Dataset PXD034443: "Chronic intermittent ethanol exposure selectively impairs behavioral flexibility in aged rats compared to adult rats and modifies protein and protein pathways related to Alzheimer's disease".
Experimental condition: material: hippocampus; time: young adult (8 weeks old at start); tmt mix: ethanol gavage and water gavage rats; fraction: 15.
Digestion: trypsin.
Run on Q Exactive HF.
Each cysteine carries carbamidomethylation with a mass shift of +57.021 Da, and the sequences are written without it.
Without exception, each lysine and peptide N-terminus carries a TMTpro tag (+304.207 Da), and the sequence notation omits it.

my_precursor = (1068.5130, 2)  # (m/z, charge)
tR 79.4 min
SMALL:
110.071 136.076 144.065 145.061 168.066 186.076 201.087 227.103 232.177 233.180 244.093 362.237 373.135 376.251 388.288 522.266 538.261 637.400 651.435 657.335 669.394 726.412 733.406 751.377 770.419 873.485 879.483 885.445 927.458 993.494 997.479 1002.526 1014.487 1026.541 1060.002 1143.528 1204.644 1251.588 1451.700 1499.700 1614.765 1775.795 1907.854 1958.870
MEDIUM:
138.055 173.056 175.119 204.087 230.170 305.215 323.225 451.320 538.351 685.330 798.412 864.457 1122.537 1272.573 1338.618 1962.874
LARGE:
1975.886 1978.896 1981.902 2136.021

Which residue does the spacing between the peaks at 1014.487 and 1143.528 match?
The residue mass of glutamate (E) is 129.043, which matches the gap of 129.041.

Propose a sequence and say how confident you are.
GCYLSEEELNVFSER
Chance of being right: 0.99

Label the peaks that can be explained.
136.08 imm Y
175.12 y1
305.22 cleaved tag
362.24 b1
522.27 b2
538.26 y4
657.34 a3
685.33 b3
751.38 y6
770.42 a4
798.41 b4
864.46 y7
885.45 b5
993.49 y8
1014.49 b6
1060.00 precursor-17(2+)
1122.54 y9
1143.53 b7
1251.59 y10
1272.57 b8
1338.62 y11
1451.70 y12
1499.70 b10
1614.77 y13
2136.02 precursor

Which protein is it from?
Guanine deaminase (Gda, Q9WTT6), residues 280 to 294.

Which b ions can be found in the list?
b1, b2, b3, b4, b5, b6, b7, b8 and b10.

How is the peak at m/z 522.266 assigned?
It is b2 at m/z 522.266: the first 2 residues (GC), charge 1+.